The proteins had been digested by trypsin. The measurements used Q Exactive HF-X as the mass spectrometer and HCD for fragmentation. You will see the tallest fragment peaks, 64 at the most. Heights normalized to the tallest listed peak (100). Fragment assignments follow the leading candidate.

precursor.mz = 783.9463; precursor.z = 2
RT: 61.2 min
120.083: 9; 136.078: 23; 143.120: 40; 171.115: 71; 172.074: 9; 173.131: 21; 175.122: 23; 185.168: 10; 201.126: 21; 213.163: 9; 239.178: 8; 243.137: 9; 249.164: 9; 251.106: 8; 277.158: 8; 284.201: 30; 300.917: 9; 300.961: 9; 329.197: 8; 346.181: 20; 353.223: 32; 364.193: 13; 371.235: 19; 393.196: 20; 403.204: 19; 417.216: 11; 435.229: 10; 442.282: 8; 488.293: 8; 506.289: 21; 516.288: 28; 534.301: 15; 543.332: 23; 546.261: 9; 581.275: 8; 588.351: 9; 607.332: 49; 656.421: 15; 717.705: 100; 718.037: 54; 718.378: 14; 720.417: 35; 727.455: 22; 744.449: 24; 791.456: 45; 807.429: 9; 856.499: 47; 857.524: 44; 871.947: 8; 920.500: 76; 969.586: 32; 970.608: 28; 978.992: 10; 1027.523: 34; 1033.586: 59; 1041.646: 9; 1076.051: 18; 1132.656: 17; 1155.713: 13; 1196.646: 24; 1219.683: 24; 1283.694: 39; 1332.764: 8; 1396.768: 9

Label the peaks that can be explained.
[(175.122, "y1 +R"), (393.196, "y3 +AM[Oxidation]"), (607.332, "y5 +TL"), (720.417, "y6 +I"), (791.456, "y7 +A"), (920.500, "y8 +E"), (1033.586, "y9 +I"), (1196.646, "y10 +Y"), (1283.694, "y11 +S"), (1396.768, "y12 +L"), (171.115, "b2 +AV"), (284.201, "b3 +L"), (371.235, "b4 +S"), (534.301, "b5 +Y"), (329.197, "y3-CH4SO"), (442.282, "y4-CH4SO"), (543.332, "y5-CH4SO"), (656.421, "y6-CH4SO"), (727.455, "y7-CH4SO"), (856.499, "y8-CH4SO"), (969.586, "y9-CH4SO"), (1132.656, "y10-CH4SO"), (1219.683, "y11-CH4SO"), (1332.764, "y12-CH4SO"), (353.223, "b4-H2O"), (516.288, "b5-H2O"), (143.120, "a2"), (173.131, "int. LS-CO"), (185.168, "int. VL-CO"), (201.126, "int. LS"), (213.163, "int. VL"), (243.137, "int. IE"), (249.164, "int. YI-CO"), (251.106, "int. SY"), (277.158, "int. YI"), (346.181, "int. LSY-H2O"), (364.193, "int. LSY"), (136.078, "immonium Y")]

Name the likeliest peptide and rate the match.
AVLSYIEAITLAM[Oxidation]R
Confidence: high, 99%

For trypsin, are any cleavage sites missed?
Missed sites: 0.

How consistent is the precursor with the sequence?
Referenced to the computed m/z of 783.9316, the error is +18.7 ppm.